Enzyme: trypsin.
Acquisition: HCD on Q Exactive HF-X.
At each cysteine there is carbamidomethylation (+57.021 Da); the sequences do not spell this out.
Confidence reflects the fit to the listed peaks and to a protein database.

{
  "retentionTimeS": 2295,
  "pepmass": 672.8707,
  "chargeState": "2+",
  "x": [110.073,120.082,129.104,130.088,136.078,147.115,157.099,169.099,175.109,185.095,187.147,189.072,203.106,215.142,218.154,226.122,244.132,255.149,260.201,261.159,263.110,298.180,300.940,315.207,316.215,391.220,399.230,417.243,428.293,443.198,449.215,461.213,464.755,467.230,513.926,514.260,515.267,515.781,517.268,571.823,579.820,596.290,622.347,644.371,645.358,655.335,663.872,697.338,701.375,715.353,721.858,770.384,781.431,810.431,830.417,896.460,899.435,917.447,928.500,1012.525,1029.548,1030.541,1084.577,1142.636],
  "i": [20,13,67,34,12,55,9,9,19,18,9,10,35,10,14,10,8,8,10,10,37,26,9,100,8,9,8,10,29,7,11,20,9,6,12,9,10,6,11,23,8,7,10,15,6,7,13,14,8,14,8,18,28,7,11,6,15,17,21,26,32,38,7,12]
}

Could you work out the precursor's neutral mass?
It is 1343.727 Da, since (m/z − 1.00728) × 2 gives that value.

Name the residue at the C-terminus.
K, that is, lysine.

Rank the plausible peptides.
1. TTITFHESIPAK 0.99

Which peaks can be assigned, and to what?
110.073  imm(H)
120.082  imm(F)
129.104  y1-18
130.088  y1-17
147.115  y1
169.099  PA internal
175.109  a2
185.095  b2-18
187.147  TI-28 internal
203.106  b2
215.142  TI internal
218.154  y2
298.180  b3-18
315.207  y3
391.220  y7^2+
399.230  b4-18
417.243  b4
428.293  y4
464.755  y8^2+
467.230  HESI internal
571.823  y10^2+
622.347  y11^2+
644.371  y6
663.872  precursor-18^2+
701.375  b6
781.431  y7
830.417  b7
899.435  b8-18
917.447  b8
928.500  y8
1012.525  b9-18
1029.548  y9
1030.541  b9
1142.636  y10

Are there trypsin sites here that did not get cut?
Zero missed sites.

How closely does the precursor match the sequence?
Since the calculated m/z is 672.8615, the error works out to +13.6 ppm.

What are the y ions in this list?
y1, y2, y3, y4, y6, y7, y8, y9, y10 and y11.